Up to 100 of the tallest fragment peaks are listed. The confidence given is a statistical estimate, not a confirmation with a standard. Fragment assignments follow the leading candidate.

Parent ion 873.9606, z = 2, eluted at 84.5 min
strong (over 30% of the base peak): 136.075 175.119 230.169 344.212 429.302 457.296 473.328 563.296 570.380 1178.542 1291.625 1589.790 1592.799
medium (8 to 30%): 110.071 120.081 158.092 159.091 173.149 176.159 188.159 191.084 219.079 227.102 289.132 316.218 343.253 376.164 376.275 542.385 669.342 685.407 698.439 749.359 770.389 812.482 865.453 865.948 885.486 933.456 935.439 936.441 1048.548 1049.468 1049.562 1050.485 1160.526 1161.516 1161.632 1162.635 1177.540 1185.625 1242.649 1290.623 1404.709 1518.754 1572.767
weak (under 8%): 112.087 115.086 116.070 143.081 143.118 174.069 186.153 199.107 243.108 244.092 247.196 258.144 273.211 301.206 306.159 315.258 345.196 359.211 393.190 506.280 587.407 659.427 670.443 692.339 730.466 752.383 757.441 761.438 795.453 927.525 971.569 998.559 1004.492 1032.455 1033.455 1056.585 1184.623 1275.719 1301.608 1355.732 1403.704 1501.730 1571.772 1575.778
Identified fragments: 175.12 y1 +R; 306.16 y2 +M; 393.19 y3 +S; 506.28 y4 +L; 563.30 y5 +G; 692.34 y6 +E; 749.36 y7 +G; 935.44 y8 +W; 1177.54 y10 +QN; 1290.62 y11 +L; 1403.70 y12 +L; 344.21 b1 +[TMT6plex]-N; 457.30 b2 +L; 570.38 b3 +L; 698.44 b4 +Q; 812.48 b5 +N; 998.56 b6 +W; 1184.62 b8 +GE; 158.09 y1-NH3; 289.13 y2-NH3; 376.16 y3-NH3; 1032.46 y9-NH3; 795.45 b5-NH3; 316.22 a1; 429.30 a2; 542.39 a3; 670.44 a4; 865.45 precursor-NH3(2+); 244.09 internal GEG; 258.14 internal GLS; 112.09 immonium R-NH3; 159.09 immonium W; 230.17 whole tag; 936.44 y8 iso1; 1033.46 y9-NH3 iso1
Peptide call: [TMT6plex]-NLLQNWGEGLSMR (very high)
Calculated mass: 1745.9086 Da | Intensity explained: 48% | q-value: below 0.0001 | Source protein: Myosin-2 essential light chain (Dmel\CG17272, Q9VDI3) | Species: Drosophila melanogaster | Precursor neutral mass: 1745.907 Da | Order taken from the database: none

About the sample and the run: Species: Drosophila melanogaster. 18-24 h embryos lysed in NP40 buffer; anti-HA magnetic bead IP; methanol/chloroform precipitation, trypsin digestion, TMT10plex labelling, pooled; MudPIT (C18/SCX) nanoLC-MS/MS with data-dependent HCD on Orbitrap. Sample conditions: material: embryos; time: 18-24 h after egg laying; extract: anti-HA immunoprecipitation; mixed conditions: BRWD3-HA IP and Oregon-R control IP, 3 replicates each. Enzymatic digestion was performed using trypsin. These are HCD spectra acquired on Orbitrap Fusion.